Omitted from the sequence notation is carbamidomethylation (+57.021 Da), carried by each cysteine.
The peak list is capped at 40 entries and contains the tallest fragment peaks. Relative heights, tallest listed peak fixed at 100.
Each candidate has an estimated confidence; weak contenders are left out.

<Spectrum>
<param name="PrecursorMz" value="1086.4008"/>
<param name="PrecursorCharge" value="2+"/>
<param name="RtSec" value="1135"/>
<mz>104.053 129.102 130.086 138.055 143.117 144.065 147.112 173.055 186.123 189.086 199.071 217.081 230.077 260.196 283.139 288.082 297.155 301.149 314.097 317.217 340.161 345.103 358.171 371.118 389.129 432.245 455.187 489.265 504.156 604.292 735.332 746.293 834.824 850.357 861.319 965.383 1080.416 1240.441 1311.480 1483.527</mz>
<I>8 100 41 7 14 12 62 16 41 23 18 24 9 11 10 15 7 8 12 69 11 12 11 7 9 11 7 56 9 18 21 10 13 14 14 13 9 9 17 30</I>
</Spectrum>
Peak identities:
147.112  y1 +K
260.196  y2 +I
317.217  y3 +G
432.245  y4 +D
489.265  y5 +G
604.292  y6 +D
735.332  y7 +M
850.357  y8 +D
965.383  y9 +D
1080.416  y10 +D
1240.441  y11 +C
1311.480  y12 +A
1483.527  y14 +GD
834.824  y16^2+ +GK
217.081  b2 +DT
389.129  b4 +DG
504.156  b5 +D
746.293  b8 +GKG
861.319  b9 +D
129.102  y1-18
130.086  y1-17
199.071  b2-18
314.097  b3-18
371.118  b4-18
189.086  a2
173.055  internal DG
186.123  internal GK
230.077  internal GDG
288.082  internal DGD
301.149  internal DGK
345.103  internal DGDG
358.171  internal GDGK
104.053  M immonium
Candidate peptides: {"DTDGDGKGDACDDDMDGDGIK": "99%"}
Modifications: only the fixed ones; Chemical formula: C81H126N24O42S2; Backbone bonds with an ion: 17 of 20; Measured neutral mass: 2170.787 Da; Order not fixed by the main ion series: D1-T2, D3-G4, G6-K7

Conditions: Species: Equus caballus. Recorded for this sample: material: synovial fluid; extract: ProteoMiner depleted. Protease used: trypsin. What were the spectra measured on? Q Exactive.